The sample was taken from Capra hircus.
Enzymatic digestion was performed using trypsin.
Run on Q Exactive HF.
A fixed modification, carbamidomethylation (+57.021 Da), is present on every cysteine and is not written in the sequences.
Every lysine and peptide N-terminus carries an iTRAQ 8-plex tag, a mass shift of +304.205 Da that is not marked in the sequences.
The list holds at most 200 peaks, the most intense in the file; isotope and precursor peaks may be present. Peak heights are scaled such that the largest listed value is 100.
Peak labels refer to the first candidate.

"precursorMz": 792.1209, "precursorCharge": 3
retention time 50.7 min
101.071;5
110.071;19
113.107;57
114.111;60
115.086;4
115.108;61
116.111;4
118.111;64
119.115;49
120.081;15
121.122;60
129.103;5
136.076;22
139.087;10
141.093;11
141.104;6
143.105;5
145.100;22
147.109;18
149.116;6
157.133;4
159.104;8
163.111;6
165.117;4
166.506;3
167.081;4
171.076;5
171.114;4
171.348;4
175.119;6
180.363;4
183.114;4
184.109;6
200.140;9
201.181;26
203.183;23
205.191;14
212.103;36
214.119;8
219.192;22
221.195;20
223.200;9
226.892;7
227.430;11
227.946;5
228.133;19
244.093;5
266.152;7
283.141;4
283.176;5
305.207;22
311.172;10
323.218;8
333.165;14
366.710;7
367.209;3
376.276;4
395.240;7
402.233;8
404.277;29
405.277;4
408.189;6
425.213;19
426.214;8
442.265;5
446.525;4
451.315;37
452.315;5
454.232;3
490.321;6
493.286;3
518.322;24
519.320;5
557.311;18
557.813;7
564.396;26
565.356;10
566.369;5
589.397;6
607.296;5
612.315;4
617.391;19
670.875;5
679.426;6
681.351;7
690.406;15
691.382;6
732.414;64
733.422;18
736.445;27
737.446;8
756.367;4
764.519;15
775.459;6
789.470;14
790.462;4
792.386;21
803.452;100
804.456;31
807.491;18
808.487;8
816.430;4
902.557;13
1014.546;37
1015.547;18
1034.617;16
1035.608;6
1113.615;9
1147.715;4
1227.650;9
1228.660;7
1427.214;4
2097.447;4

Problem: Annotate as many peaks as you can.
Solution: reporter ion 113.107, reporter ion 114.111, reporter ion 115.108, reporter ion 116.111, reporter ion 118.111, reporter ion 119.115, reporter ion 121.122, internal IGG 228.133, internal AGN(deam) 244.093, internal APN 283.141, internal PNV 311.172, b1 404.277, b1 isotope 405.277, internal PNVN 425.213, internal PNVN isotope 426.214, y1 451.315, y1 isotope 452.315, a2 490.321, b2 518.322, y2 564.396, a3 589.397, b3 617.391, y3 679.426, b4 732.414, b4 isotope 733.422, y4 736.445, y4 isotope 737.446, a5 775.459, y5-NH3 790.462, b5 803.452, b5 isotope 804.456, y5 807.491, b7 1014.546, b7 isotope 1015.547, y8 1034.617, b8 1113.615, b9 1227.650, b9 isotope 1228.660

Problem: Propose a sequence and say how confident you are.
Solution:
- VNVDAPNVNIGGLAGN(deam)LK	99%

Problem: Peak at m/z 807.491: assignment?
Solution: Assignment for m/z 807.491: y5, i.e. the last 5 residues (AGNLK), charge 1+.

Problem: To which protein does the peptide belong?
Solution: AHNAK nucleoprotein (AHNAK, A0A452EQJ4), residues 597 to 614; number of other genes with the same peptide: 1.

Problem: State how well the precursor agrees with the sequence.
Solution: Error -2.9 ppm vs. calculated m/z 792.1232.